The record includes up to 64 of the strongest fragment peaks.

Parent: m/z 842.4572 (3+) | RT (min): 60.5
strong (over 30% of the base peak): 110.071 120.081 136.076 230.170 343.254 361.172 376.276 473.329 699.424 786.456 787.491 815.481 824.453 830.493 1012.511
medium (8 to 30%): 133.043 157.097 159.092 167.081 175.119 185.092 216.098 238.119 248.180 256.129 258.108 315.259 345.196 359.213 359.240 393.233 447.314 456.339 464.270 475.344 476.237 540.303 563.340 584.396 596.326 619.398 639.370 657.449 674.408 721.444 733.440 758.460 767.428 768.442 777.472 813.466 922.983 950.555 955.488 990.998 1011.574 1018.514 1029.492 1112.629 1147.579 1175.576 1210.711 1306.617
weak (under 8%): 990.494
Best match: [TMT6plex]-FSPLLYC[Carbamidomethyl]QSQELPNGSVK[TMT6plex] [secure, 99%]
Chemical formula: C108[13C]8H183N25[15N]2O33S | Calculated mass: 2524.3401 Da | Matched intensity: 31% | Cleavages seen: 9 of 17 | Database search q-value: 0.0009 | Organism: Mus musculus | Measured neutral mass: 2524.350 Da | Residues whose order the peaks leave open: F1-S2, P3-L4, C7-L12, G15-S16
Matched peaks:
- 120.081: imm. F
- 133.043: imm. C(cam)
- 136.076: imm. Y
- 230.170: intact tag
- 376.276: y1
- 464.270: b2
- 475.344: y2
- 619.398: y4
- 674.408: b4
- 733.440: y5
- 787.491: b5
- 813.466: y6-NH3
- 830.493: y6
- 950.555: b6

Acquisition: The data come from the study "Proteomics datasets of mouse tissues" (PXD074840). The sample material stems from Mus musculus. The sample: strain: C57BL/6N; sex: male and female mixed in TMT set. Digestion was done with trypsin. Peptides were fragmented with HCD and the spectra were recorded on Orbitrap Exploris 240.